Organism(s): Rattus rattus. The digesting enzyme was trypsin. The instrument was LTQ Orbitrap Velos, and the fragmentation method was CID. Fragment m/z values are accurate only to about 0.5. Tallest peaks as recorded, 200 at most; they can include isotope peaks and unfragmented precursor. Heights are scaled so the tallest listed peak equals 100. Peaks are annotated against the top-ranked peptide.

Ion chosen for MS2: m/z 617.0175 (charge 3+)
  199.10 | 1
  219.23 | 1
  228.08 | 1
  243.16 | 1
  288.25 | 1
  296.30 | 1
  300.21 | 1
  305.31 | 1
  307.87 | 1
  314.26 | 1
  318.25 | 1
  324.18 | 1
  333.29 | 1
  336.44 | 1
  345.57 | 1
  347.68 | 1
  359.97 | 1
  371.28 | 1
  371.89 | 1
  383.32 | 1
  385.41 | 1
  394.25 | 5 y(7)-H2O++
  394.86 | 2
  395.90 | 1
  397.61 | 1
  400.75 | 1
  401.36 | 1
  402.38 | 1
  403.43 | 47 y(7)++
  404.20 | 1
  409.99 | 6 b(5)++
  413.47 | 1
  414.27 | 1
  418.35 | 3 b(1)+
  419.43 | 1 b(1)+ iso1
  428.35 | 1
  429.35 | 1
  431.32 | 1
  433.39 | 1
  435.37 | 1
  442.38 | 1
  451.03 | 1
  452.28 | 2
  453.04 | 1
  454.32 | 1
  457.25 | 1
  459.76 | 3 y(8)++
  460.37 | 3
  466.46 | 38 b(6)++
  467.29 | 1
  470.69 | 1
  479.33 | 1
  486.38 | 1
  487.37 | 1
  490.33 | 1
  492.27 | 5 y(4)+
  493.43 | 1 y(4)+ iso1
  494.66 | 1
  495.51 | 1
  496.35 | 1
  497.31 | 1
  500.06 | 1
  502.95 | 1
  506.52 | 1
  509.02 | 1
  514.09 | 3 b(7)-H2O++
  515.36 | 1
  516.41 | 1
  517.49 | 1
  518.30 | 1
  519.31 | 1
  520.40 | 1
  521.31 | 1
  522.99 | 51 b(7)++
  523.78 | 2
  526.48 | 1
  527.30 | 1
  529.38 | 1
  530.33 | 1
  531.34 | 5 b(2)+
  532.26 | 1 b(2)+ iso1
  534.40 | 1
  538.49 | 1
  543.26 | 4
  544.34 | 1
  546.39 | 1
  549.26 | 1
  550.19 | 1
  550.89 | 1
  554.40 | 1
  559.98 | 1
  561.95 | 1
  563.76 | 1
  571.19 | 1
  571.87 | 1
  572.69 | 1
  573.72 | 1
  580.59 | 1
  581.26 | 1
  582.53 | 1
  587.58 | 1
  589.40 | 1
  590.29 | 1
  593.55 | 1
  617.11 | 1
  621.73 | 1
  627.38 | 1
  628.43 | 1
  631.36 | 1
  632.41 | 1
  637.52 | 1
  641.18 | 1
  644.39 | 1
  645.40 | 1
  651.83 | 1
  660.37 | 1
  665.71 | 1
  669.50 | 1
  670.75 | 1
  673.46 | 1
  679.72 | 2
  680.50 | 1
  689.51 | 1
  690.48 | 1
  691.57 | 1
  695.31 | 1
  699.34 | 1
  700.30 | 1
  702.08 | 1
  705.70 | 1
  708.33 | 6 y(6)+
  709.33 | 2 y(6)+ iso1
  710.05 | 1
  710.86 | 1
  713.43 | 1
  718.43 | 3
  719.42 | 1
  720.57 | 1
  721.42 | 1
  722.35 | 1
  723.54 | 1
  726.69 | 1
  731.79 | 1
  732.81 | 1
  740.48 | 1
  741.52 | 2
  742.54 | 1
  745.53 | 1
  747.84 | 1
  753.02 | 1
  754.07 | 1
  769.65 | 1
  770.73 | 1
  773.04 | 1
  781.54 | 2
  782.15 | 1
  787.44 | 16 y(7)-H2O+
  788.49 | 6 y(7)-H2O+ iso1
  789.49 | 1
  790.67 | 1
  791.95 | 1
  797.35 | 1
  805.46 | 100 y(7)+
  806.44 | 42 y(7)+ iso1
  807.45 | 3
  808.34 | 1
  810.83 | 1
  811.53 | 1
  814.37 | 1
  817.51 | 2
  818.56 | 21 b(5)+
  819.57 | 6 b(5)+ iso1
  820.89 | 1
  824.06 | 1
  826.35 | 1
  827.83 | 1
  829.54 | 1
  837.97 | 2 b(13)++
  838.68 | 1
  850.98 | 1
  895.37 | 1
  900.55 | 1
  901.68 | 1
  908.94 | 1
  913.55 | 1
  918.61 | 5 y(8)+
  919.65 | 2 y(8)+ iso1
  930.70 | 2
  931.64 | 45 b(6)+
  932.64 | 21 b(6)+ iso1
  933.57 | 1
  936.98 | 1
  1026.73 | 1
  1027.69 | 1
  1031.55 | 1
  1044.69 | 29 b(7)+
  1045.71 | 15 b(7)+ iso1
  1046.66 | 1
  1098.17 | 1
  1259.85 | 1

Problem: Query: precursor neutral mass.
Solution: Subtract 1.00728 from the m/z and multiply the result by 3: 1848.031 Da.

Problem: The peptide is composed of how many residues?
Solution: The peptide has 14 residues.

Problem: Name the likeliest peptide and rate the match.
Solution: [+304.2054]-LLTGELLPTDGM[+15.9949]IR - very strong, 99%

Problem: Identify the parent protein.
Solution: ATP binding cassette subfamily F member 2 (Abcf2, A0A096MIV5, Rattus norvegicus), residues 446 to 459; the same sequence is also encoded elsewhere (other genes: 1).